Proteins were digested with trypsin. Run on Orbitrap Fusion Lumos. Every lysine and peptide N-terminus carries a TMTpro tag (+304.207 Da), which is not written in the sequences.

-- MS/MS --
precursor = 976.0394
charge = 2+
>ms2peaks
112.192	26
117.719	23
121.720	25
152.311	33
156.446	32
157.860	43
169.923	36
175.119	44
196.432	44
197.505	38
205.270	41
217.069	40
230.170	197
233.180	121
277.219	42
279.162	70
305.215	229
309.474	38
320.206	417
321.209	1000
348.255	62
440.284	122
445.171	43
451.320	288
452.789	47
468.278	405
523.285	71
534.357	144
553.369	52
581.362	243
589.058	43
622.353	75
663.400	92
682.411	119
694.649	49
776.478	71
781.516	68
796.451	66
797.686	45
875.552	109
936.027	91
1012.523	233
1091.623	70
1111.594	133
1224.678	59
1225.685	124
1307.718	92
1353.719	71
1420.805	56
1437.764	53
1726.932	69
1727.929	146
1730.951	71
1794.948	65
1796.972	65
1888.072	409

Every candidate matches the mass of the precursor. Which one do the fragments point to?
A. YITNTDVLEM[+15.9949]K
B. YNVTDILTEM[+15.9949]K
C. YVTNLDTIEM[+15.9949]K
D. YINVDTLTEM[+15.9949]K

YITNTDVLEM[+15.9949]K, listed as A. Matched ions (b and y): 9 for A, 4 for B, 5 for C and 5 for D.

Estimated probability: 0.99
Assigned peaks:
451.320  y1
468.278  b1
581.362  b2
682.411  b3
796.451  b4
1012.523  b6
1111.594  b7
1224.678  b8
1353.719  b9
534.357  y2-CH4SO
663.400  y3-CH4SO
776.478  y4-CH4SO
875.552  y5-CH4SO
1091.623  y7-CH4SO
440.284  a1
553.369  a2
305.215  tag ion